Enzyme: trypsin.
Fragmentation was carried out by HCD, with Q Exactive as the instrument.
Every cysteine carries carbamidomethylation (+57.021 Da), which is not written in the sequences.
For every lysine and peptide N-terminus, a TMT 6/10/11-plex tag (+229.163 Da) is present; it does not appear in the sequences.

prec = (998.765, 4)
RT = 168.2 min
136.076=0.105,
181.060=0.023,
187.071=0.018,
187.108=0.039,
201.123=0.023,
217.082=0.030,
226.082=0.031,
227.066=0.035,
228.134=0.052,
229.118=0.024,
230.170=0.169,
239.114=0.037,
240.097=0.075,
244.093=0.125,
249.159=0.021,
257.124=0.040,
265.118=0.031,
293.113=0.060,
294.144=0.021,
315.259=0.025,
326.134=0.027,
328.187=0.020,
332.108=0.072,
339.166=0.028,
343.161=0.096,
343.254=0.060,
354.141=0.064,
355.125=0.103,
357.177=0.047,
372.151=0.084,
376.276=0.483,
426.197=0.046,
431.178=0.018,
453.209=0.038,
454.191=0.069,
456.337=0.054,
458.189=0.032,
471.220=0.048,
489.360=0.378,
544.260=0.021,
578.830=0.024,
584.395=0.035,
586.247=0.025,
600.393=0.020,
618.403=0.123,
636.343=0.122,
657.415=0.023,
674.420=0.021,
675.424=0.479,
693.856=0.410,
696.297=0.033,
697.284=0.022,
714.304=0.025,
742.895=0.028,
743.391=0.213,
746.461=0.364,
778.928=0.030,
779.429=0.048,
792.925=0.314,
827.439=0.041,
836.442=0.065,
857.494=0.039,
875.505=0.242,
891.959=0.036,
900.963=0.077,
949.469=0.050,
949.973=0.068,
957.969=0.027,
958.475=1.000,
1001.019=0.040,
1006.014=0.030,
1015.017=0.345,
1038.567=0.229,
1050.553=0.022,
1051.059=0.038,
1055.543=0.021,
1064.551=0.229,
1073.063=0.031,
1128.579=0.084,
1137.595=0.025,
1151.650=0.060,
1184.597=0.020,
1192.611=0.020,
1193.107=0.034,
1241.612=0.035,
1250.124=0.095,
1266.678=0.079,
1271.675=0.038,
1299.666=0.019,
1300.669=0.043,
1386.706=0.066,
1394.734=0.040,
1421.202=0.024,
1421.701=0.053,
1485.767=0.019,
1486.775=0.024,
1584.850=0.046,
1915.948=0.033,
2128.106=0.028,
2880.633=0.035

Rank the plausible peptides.
LLQGTREEDDVVSEDLVQQDVQDLYEAGELK
How sure: 99%

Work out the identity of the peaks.
136.076 [immonium Y], 187.071 [int(GE)], 187.108 [int(VS)], 201.123 [int(DL-CO)], 217.082 [int(SE)], 228.134 [int(VQ)], 229.118 [int(DL)], 230.170 [whole tag], 244.093 [int(QD)], 257.124 [int(QQ)], 265.118 [int(YE-CO)], 293.113 [int(YE)], 315.259 [a1], 328.187 [int(DLV)], 332.108 [int(SED)], 343.161 [int(QDV)], 343.254 [b1], 357.177 [int(QDL)], 372.151 [int(QQD)], 376.276 [y1], 431.178 [int(VSED)], 456.337 [b2], 458.189 [int(DVQD)], 471.220 [int(VQQD)], 489.360 [y2], 578.830 [b8^2], 584.395 [b3], 600.393 [y3-H2O], 618.403 [y3], 636.343 [b9^2], 657.415 [y4-H2O], 675.424 [y4], 693.856 [b10^2], 743.391 [b11^2], 746.461 [y5], 792.925 [b12^2], 827.439 [b13-H2O^2], 836.442 [b13^2], 857.494 [y6-H2O], 875.505 [y6], 891.959 [b14-H2O^2], 900.963 [b14^2], 949.469 [b15-H2O^2], 949.973 [b15-H2O^2 isotope], 958.475 [b15^2], 1006.014 [b16-H2O^2], 1015.017 [b16^2], 1038.567 [y7], 1055.543 [b17-H2O^2], 1064.551 [b17^2], 1128.579 [b18^2], 1151.650 [y8], 1192.611 [b19^2], 1193.107 [b19^2 isotope], 1241.612 [b20-NH3^2], 1250.124 [b20^2], 1266.678 [y9], 1271.675 [b9], 1299.666 [b21^2], 1386.706 [b10], 1394.734 [y10], 1421.202 [b23^2], 1421.701 [b23^2 isotope], 1485.767 [b11], 1486.775 [b11 isotope], 1584.850 [b12], 1915.948 [b15], 2128.106 [b17]

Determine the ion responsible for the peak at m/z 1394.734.
The signal at m/z 1394.734 corresponds to y10, namely the last 10 residues (QDLYEAGELK), charge 1+.

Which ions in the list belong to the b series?
b1, b2, b3, b8, b9, b10, b11, b12, b13, b14, b15, b16, b17, b18, b19, b20, b21 and b23.

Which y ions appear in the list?
y1, y2, y3, y4, y5, y6, y7, y8, y9 and y10.

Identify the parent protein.
Annexin A6 (ANXA6, P08133), residues 161 to 191.